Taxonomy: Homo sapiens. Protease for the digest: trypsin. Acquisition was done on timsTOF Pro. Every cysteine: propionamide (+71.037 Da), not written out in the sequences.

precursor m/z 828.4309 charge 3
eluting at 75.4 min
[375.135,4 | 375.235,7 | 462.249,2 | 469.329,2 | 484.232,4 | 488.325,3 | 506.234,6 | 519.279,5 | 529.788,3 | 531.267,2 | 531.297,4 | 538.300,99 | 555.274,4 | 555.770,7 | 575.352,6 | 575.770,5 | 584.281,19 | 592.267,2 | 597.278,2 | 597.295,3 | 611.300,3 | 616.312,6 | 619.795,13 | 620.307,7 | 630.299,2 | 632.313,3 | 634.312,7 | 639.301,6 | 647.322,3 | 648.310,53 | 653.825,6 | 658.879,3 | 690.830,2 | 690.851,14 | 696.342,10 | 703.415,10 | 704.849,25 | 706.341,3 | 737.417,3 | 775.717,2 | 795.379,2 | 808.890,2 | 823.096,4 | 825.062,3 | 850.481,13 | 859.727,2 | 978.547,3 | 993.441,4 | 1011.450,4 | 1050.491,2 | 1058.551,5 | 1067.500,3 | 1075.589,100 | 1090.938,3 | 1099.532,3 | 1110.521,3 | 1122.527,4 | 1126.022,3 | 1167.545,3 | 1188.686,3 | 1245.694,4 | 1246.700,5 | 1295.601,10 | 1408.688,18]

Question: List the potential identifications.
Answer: EGPM[Oxidation]IHSGSVVGAGLPQFQSISLR
P(correct): 99%
Alternatives: none found

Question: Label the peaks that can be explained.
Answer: 375.235 -> y3, 488.325 -> y4, 506.234 -> b10^2, 529.788 -> y9-NH3^2, 538.300 -> y9^2, 555.770 -> b11^2, 575.352 -> y5, 584.281 -> b12^2, 619.795 -> b13^2, 639.301 -> b14-H2O^2, 648.310 -> b14^2, 658.879 -> y12^2, 703.415 -> y6, 704.849 -> b15^2, 808.890 -> b17-NH3^2, 850.481 -> y7, 978.547 -> y8, 993.441 -> b10-H2O, 1011.450 -> b10, 1058.551 -> y9-NH3, 1075.589 -> y9, 1110.521 -> b11, 1167.545 -> b12, 1188.686 -> y10, 1245.694 -> y11, 1246.700 -> y11 13C, 1295.601 -> b14, 1408.688 -> b15

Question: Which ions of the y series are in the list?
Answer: y3, y4, y5, y6, y7, y8, y9, y10, y11 and y12.

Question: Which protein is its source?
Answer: H(+)/Cl(-) exchange transporter 6 (CLCN6, P51797), residues 200 to 223.

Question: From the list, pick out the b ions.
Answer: b10, b11, b12, b13, b14 and b15.